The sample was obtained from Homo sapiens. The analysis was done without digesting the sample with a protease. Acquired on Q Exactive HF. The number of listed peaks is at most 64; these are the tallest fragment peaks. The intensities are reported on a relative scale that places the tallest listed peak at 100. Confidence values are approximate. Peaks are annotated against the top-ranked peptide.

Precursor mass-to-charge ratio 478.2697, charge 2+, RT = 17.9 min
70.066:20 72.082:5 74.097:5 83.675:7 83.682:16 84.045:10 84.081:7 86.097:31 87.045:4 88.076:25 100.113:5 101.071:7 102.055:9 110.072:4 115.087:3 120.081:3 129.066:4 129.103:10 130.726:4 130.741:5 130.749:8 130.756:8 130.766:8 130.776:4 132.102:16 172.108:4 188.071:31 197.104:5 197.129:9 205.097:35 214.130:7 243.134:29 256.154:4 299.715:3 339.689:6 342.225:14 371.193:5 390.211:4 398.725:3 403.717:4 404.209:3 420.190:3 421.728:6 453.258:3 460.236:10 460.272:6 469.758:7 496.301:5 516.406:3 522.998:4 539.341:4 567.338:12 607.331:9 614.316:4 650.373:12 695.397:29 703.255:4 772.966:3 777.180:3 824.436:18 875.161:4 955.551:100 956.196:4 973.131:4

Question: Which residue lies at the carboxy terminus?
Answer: Leucine or isoleucine (L/I).

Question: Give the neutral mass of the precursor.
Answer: 954.525 Da, obtained as 2 × (m/z − 1.00728).

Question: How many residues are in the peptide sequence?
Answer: Number of residues: 9.

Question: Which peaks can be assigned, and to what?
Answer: {"imm. P": 70.07, "imm. E-H2O": 84.05, "imm. K-NH3": 84.08, "imm. L/I": 86.10, "imm. Q": 101.07, "imm. E": 102.06, "y1": 132.10, "b2-NH3": 197.10, "b2": 214.13, "y2-H2O": 243.13, "b7-NH3^2+": 339.69, "b3": 342.23, "y3-H2O": 371.19, "b8-H2O^2+": 403.72, "b8-NH3^2+": 404.21, "y4": 460.24, "parent-NH3^2+": 469.76, "b5": 496.30, "a6": 539.34, "b6": 567.34, "y6": 614.32, "b7": 695.40, "b8": 824.44}

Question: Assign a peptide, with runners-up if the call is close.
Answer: GRKPGAQEI (99%)

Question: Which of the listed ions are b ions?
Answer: b2, b3, b5, b6, b7 and b8.